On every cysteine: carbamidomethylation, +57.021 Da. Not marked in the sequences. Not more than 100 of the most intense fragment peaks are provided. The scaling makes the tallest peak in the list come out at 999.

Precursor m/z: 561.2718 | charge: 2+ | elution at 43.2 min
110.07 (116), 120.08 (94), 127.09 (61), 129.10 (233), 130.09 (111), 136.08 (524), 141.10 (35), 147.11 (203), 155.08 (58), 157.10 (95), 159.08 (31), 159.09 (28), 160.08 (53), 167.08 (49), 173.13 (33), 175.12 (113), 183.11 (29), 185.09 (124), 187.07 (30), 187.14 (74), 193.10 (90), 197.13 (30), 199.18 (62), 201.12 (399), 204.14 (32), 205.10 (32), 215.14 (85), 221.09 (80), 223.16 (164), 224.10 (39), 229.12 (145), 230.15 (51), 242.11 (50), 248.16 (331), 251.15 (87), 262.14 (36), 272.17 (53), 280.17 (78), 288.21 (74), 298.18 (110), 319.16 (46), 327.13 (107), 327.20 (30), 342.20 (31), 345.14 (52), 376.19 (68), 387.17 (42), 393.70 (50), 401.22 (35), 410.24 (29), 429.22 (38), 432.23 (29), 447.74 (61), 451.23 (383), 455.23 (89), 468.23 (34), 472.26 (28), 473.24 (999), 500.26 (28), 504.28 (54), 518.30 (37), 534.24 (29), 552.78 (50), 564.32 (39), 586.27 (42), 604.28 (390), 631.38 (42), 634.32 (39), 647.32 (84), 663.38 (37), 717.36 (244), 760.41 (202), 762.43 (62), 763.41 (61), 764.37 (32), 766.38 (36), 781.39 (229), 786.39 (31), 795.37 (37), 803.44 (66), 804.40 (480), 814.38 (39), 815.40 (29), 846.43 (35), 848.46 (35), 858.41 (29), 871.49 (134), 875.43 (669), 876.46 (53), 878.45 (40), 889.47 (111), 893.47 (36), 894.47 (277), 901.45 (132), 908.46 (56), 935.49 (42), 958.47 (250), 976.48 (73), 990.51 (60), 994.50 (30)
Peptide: YGPSLMPGGDK
Match probability: 0.99
Molecular formula: C49H76N12O16S
Theoretical neutral mass: 1120.5223 Da
Mass error: +6.0 ppm
Order taken from the database: none
Fragment matches: 147.11 is y1 | 262.14 is y2 | 319.16 is y3 | 376.19 is y4 | 473.24 is y5 | 604.28 is y6 | 717.36 is y7 | 804.40 is y8 | 901.45 is y9 | 451.23 is y9²⁺ | 958.47 is y10 | 221.09 is b2 | 129.10 is y1-H2O | 130.09 is y1-NH3 | 455.23 is y5-H2O | 586.27 is y6-H2O | 786.39 is y8-H2O | 393.70 is y8-H2O²⁺ | 387.17 is b4-H2O | 500.26 is b5-H2O | 193.10 is a2 | 127.09 is int. GP-CO | 155.08 is int. GP | 157.10 is int. PS-CO | 167.08 is int. PS-H2O | 173.13 is int. SL-CO | 183.11 is int. SL-H2O | 185.09 is int. PS | 201.12 is int. SL | 224.10 is int. GPS-H2O | 242.11 is int. GPS | 280.17 is int. PSL-H2O | 298.18 is int. PSL | 327.13 is int. PGGD | 429.22 is int. PSLM | 136.08 is Imm-Y
Apparently also in the isolation window: DLLFRDDTK, 2+, precursor 561.79. Ions: 229.12 is b2 | 248.16 is y2 | 342.20 is b3 | 634.32 is y5 | 760.41 is b6 | 781.39 is y6 | 875.43 is b7 | 894.47 is y7 | 976.48 is b8

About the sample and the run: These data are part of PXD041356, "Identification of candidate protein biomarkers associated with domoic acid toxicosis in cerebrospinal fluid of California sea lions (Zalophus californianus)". The specimen is from Zalophus californianus. Recorded for this sample: material: cerebrospinal fluid; setting: stranded animals in rehabilitation, collected post-mortem. Proteolysis was carried out with trypsin. MS instrument: Orbitrap Fusion Lumos.